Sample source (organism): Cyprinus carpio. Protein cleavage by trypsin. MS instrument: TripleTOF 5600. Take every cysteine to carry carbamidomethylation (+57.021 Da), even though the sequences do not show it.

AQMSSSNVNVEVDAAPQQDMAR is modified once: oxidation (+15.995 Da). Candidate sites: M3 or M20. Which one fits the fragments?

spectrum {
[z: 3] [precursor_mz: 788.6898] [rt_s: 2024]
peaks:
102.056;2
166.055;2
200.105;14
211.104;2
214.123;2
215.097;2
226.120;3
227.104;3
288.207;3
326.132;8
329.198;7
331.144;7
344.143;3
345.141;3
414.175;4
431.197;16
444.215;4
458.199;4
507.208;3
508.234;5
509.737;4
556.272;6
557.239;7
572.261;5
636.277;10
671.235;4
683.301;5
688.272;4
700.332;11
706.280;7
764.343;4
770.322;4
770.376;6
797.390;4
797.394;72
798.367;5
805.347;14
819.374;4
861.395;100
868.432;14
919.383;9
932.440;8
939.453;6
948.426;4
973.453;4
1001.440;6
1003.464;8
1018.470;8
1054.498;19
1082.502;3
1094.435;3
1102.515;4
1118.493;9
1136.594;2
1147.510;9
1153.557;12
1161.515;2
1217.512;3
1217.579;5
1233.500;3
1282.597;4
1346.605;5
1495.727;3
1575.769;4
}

The signal assigned to y7^2 at 431.197, b8 at 805.347 and y7 at 861.395 is compatible with M20 and not with M3. The site turns out to be M20: AQMSSSNVNVEVDAAPQQDM[Oxidation]AR.

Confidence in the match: secure, 99%
Annotated peaks: 861.395 (y7); 797.394 (y7-CH4SO); 1054.498 (y10-CH4SO); 431.197 (y7^2); 868.432 (y8-CH4SO); 805.347 (b8); 200.105 (b2); 1153.557 (y11-CH4SO); 636.277 (y5); 1118.493 (y10); 1147.510 (b11); 919.383 (b9); 932.440 (y8); 1018.470 (b10); 1003.464 (y9); 706.280 (b7); 331.144 (b3); 1001.440 (b10-NH3); 1346.605 (y12); 1217.579 (y11); 688.272 (b7-H2O); 764.343 (y6); 458.199 (y8-NH3^2); 226.120 (int(PQ)); 1495.727 (y14-CH4SO); 102.056 (immonium E)